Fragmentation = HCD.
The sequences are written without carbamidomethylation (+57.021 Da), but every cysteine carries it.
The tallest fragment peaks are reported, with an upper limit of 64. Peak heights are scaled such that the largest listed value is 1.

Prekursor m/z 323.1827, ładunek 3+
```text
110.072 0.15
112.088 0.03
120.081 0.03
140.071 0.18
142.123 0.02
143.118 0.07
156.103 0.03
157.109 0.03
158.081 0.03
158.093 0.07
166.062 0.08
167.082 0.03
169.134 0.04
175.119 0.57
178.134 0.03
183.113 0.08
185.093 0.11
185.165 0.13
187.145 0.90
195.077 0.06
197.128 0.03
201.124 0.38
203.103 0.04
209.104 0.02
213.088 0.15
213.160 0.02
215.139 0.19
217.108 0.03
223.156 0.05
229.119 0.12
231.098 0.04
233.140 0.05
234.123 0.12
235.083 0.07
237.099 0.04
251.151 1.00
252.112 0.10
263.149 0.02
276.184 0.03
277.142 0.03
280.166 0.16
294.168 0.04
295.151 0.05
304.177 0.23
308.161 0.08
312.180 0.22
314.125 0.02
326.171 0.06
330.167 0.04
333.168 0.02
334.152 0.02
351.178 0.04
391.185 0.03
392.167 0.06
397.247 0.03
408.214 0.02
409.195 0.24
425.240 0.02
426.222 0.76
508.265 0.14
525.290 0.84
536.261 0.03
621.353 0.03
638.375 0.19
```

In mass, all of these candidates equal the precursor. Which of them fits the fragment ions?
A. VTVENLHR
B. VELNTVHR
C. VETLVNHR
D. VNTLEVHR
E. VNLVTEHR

Option C: VETLVNHR. How many b and y ions match? 3 for A, 3 for B, 8 for C, 2 for D and 2 for E.

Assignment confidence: high
Assigned peaks: imm H at 110.072, imm R-NH3 at 112.088, y1-H2O at 157.109, y1-NH3 at 158.093, y1 at 175.119, internal LV-CO at 185.165, internal TL-CO at 187.145, internal TL-H2O at 197.128, a2 at 201.124, internal ET-CO at 203.103, internal ET-H2O at 213.088, internal LV at 213.160, internal TL at 215.139, b2 at 229.119, internal ET at 231.098, internal NH at 252.112, y4++ at 263.149, y2-H2O at 294.168, y2-NH3 at 295.151, y2 at 312.180, b3 at 330.167, internal VNH at 351.178, y3-H2O at 408.214, y3-NH3 at 409.195, b4-H2O at 425.240, y3 at 426.222, y4-NH3 at 508.265, y4 at 525.290, y5-NH3 at 621.353, y5 at 638.375